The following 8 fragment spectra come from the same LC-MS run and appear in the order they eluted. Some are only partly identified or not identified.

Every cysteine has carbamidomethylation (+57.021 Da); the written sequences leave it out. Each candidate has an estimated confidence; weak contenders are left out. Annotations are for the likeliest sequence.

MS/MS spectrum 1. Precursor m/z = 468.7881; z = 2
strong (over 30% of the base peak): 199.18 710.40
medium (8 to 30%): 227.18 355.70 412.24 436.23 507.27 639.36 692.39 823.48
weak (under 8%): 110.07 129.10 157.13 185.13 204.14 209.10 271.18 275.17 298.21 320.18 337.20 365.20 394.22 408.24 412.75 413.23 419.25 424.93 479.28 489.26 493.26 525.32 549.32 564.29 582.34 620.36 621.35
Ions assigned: 710.40 -> y8, 199.18 -> a2, 639.36 -> y7, 227.18 -> b2, 412.24 -> y4, 823.48 -> y9, 355.70 -> y8++, 582.34 -> y6, 275.17 -> y3, 110.07 -> imm(H), 209.10 -> int HA, 157.13 -> int LA-CO, 320.18 -> y7++, 204.14 -> y2, 185.13 -> int LA, 365.20 -> int GGLH, 298.21 -> b3, 394.22 -> y4-H2O, 129.10 -> y1-H2O, 525.32 -> y5
Potential peptides:
#1 LLAGGLHAGK - confident, 99%
Molecular formula: C42H73N13O11
Mass error: +6.8 ppm
Intensity explained: 81%
Backbone bonds with an ion: 8 of 9
Protein match: Interleukin-36 receptor antagonist protein (IL36RN, Q9UBH0)
Species: Homo sapiens

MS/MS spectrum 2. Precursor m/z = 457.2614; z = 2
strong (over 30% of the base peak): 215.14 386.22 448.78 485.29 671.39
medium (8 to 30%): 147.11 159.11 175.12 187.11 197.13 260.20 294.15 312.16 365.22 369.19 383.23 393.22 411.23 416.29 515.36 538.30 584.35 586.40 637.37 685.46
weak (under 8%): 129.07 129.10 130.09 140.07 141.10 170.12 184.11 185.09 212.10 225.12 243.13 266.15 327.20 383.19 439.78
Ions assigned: 671.39 -> y6, 386.22 -> y3, 215.14 -> a2, 485.29 -> y4, 197.13 -> int VP, 312.16 -> b3-H2O, 584.35 -> y5, 369.19 -> y3-NH3, 159.11 -> int SV-CO, 175.12 -> y1, 411.23 -> b4-H2O, 187.11 -> int SV, 383.23 -> int SVVP, 212.10 -> int PN, 225.12 -> b2-H2O, 243.13 -> b2, 184.11 -> int PN-CO
Potential peptides:
#1 EISVVPNR - confident, 99%
Molecular formula: C39H68N12O13
Mass error: +5.9 ppm
Intensity explained: 66%
Backbone bonds with an ion: 5 of 7
Protein match: Interleukin-36 receptor antagonist protein (IL36RN, Q9UBH0)
Species: Homo sapiens

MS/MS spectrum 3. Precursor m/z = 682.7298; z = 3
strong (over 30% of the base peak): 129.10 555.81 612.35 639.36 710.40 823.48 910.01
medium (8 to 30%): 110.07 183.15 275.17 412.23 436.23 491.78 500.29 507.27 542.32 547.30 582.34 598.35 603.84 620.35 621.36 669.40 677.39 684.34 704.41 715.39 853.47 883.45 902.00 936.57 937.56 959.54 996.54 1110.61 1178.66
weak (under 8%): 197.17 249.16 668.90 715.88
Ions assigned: 710.40 -> y8, 129.10 -> y1-H2O, 823.48 -> y9, 555.81 -> b9++, 639.36 -> y7, 612.35 -> b10++, 910.01 -> y17++, 936.57 -> y10, 547.30 -> b9-NH3++, 110.07 -> imm(H), 412.23 -> y4, 491.78 -> b8++, 275.17 -> y3, 603.84 -> b10-NH3++, 959.54 -> y18++, 715.39 -> y14++, 704.41 -> b12++, 1110.61 -> b9, 853.47 -> y16++, 582.34 -> y6, 1178.66 -> y12, 668.90 -> b11++
Potential peptides:
#1 KVLYLHNNQLLAGGLHAGK - confident, 99%
Molecular formula: C93H152N28O24
Mass error: +6.9 ppm
Intensity explained: 74%
Backbone bonds with an ion: 13 of 18
Protein match: Interleukin-36 receptor antagonist protein (IL36RN, Q9UBH0)
Species: Homo sapiens

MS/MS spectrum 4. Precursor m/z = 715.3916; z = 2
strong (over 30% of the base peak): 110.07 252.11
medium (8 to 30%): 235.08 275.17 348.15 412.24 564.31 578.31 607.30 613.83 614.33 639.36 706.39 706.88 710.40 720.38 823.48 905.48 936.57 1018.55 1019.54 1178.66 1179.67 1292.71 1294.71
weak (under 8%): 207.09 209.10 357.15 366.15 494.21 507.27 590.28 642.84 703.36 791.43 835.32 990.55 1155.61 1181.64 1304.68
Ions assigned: 110.07 -> imm(H), 252.11 -> b2, 1018.55 -> b10, 710.40 -> y8, 639.36 -> y7, 412.24 -> y4, 578.31 -> b11++, 275.17 -> y3, 823.48 -> y9, 706.88 -> precursor-NH3++, 720.38 -> b6, 936.57 -> y10, 607.30 -> b5, 1292.71 -> y13, 706.39 -> precursor-H2O++, 348.15 -> b3-H2O, 235.08 -> b2-NH3, 613.83 -> b12++, 1155.61 -> b11, 209.10 -> int HA, 494.21 -> b4, 990.55 -> a10, 366.15 -> b3, 357.15 -> int NNQ, 791.43 -> b7, 590.28 -> b5-NH3, 703.36 -> b6-NH3
Potential peptides:
#1 HNNQLLAGGLHAGK - confident, 99%
Molecular formula: C61H100N22O18
Mass error: +7.0 ppm
Intensity explained: 79%
Backbone bonds with an ion: 10 of 13
Protein match: Interleukin-36 receptor antagonist protein (IL36RN, Q9UBH0)
Species: Homo sapiens

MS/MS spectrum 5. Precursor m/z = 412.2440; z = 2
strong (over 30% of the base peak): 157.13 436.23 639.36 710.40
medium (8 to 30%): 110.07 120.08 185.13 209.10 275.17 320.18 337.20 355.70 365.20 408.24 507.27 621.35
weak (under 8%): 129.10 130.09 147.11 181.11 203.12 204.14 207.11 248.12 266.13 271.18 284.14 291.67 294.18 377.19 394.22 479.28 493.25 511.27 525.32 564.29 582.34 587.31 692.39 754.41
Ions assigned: 639.36 -> y7, 710.40 -> y8, 157.13 -> a2, 185.13 -> b2, 209.10 -> int HA, 365.20 -> int GGLH, 110.07 -> imm(H), 275.17 -> y3, 355.70 -> y8++, 320.18 -> y7++, 582.34 -> y6, 204.14 -> y2, 394.22 -> y4-H2O, 129.10 -> y1-H2O, 147.11 -> y1, 130.09 -> y1-NH3, 525.32 -> y5, 181.11 -> int HA-CO, 266.13 -> int HAG, 291.67 -> y6++
Potential peptides:
#1 LAGGLHAGK - confident, 99%
Molecular formula: C36H62N12O10
Mass error: +2.7 ppm
Intensity explained: 73%
Backbone bonds with an ion: 7 of 8
Protein match: Interleukin-36 receptor antagonist protein (IL36RN, Q9UBH0)
Species: Homo sapiens

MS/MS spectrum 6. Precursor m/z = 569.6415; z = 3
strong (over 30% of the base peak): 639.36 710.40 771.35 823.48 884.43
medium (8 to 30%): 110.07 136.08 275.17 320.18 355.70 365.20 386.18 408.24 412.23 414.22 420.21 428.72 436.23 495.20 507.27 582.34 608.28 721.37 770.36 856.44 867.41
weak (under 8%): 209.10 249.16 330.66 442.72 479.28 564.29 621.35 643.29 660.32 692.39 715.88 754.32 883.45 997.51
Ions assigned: 710.40 -> y8, 639.36 -> y7, 884.43 -> b7, 771.35 -> b6, 823.48 -> y9, 412.23 -> y4, 355.70 -> y8++, 110.07 -> imm(H), 136.08 -> imm(Y), 386.18 -> b6++, 582.34 -> y6, 320.18 -> y7++, 275.17 -> y3, 867.41 -> b7-NH3, 365.20 -> int GGLH, 414.22 -> b3, 856.44 -> a7, 495.20 -> int HN[+0.9840]NQ, 442.72 -> b7++, 209.10 -> int HA, 754.32 -> b6-NH3, 643.29 -> b5, 249.16 -> a2, 997.51 -> b8, 715.88 -> y14++
Potential peptides:
#1 YLHN[+0.9840]NQLLAGGLHAGK - likely, 75%
#2 YLHNN[+0.9840]QLLAGGLHAGK - unlikely, 20%
The doubt is over which residue is modified.
Protein match: Interleukin-36 receptor antagonist protein (IL36RN, Q9UBH0)
Species: Homo sapiens

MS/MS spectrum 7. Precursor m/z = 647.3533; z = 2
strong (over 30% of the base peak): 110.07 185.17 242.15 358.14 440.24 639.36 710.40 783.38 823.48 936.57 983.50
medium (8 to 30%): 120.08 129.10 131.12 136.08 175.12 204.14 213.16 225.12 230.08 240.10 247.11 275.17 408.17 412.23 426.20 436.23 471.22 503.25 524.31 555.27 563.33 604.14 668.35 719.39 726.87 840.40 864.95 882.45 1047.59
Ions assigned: 710.40 -> y8, 823.48 -> y9, 639.36 -> y7, 358.14 -> b3, 936.57 -> y10, 242.15 -> int QL, 110.07 -> imm(H), 471.22 -> b4, 230.08 -> b2, 412.23 -> y4, 204.14 -> y2, 275.17 -> y3, 129.10 -> y1-H2O, 524.31 -> y11-NH3++, 1047.59 -> y11-NH3
Potential peptides:
#1 NN[+0.9840]QLLAGGLHAGK - possible, 55%
#2 N[+0.9840]NQLLAGGLHAGK - possible, 45%
The doubt is over which residue is modified.
Protein match: Interleukin-36 receptor antagonist protein (IL36RN, Q9UBH0)
Species: Homo sapiens

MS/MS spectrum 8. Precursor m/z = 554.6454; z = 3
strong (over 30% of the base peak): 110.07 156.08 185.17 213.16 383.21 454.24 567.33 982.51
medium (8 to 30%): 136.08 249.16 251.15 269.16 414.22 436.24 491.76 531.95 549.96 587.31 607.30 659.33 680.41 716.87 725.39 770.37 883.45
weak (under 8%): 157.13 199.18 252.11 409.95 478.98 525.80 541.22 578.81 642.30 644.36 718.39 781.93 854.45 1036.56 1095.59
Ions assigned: 156.08 -> y1, 185.17 -> a2, 454.24 -> y5, 567.33 -> y6, 110.07 -> imm(H), 213.16 -> b2, 383.21 -> y4, 982.51 -> b8, 587.31 -> y11++, 680.41 -> y7, 725.39 -> y13++, 136.08 -> imm(Y), 491.76 -> b8++, 414.22 -> int YLH, 269.16 -> y2, 251.15 -> y2-H2O, 716.87 -> y13-NH3++, 854.45 -> b7, 1095.59 -> b9, 578.81 -> y11-NH3++, 252.11 -> int HN, 1036.56 -> y10, 781.93 -> y14++
Potential peptides:
#1 VLYLHNNQLLAGGLH - confident, 99%
Molecular formula: C76H120N22O20
Mass error: +5.7 ppm
Intensity explained: 78%
Backbone bonds with an ion: 11 of 14
Protein match: Interleukin-36 receptor antagonist protein (IL36RN, Q9UBH0)
Species: Homo sapiens

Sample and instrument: Species: Homo sapiens. Ions fragmented via HCD.